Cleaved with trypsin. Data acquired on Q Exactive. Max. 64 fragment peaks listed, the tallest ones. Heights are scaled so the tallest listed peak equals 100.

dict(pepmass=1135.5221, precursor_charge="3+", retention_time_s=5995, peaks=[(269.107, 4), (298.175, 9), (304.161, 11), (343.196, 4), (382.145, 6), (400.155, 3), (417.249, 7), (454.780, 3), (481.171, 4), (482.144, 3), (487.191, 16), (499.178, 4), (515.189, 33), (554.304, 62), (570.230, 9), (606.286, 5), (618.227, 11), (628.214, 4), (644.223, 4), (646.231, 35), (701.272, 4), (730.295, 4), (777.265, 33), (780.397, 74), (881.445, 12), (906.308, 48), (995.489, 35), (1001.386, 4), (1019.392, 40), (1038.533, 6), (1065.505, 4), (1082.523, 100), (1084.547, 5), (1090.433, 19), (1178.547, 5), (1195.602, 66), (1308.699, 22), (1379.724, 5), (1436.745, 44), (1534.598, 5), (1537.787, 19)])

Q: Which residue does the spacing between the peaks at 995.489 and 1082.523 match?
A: A gap of 87.034 fits serine (S), residue mass 87.032.

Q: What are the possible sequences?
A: DFDHMMEIANNTDYGLTGALLSNTPEHIER
Conf.: 0.99

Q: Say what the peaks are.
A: 1082.523 y9; 780.397 y6; 1195.602 y10; 554.304 y4; 906.308 b7; 1436.745 y13; 1019.392 b8; 995.489 y8; 646.231 b5; 777.265 b6; 515.189 b4; 1537.787 y14; 1090.433 b9; 487.191 a4; 881.445 y7; 304.161 y2; 417.249 y3; 1379.724 y12; 1534.598 b13; 606.286 int. PEHIE; 269.107 int. HM; 628.214 b5-18; 1001.386 b8-18; 343.196 int. LTGA

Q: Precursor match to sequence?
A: The mass error is -0.1 ppm, as the calculated m/z is 1135.5222.